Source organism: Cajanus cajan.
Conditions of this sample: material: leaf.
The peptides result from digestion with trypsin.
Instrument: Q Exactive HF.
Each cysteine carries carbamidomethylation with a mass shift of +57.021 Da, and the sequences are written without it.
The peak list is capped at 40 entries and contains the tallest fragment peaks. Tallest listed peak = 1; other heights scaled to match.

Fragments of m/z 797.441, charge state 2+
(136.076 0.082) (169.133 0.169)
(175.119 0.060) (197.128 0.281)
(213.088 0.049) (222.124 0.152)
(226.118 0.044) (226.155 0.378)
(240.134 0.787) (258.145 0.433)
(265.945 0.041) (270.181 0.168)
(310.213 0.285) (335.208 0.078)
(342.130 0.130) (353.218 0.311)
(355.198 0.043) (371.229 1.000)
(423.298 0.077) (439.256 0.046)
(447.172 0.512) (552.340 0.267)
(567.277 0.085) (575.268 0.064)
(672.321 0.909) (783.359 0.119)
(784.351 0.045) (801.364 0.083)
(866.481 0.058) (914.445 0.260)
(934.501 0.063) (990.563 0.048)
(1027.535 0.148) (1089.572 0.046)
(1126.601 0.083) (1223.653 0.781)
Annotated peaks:
169.133  PV-CO internal
197.128  PV internal
213.088  PD internal
226.155  PK internal
240.134  b2-H2O
258.145  b2
310.213  IPV internal
342.130  PDE internal
353.218  b3-H2O
355.198  EPK internal
371.229  b3
423.298  IPVI internal
447.172  y4
552.340  PVILE internal
567.277  PKPDE internal
575.268  y5
672.321  y6
783.359  y7-H2O
801.364  y7
914.445  y8
1027.535  y9
1126.601  y10
1223.653  y11
Candidate: EKIPVILEPKPDES 0.99
Modified residues: none
Elemental formula: C72H120N16O24
Calculated monoisotopic mass: 1592.8661 Da
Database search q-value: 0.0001
Protein's organism: Cajanus cajan
Neutral mass: 1592.867 Da
Order not shown by the fragments: E1-K2, P11-S14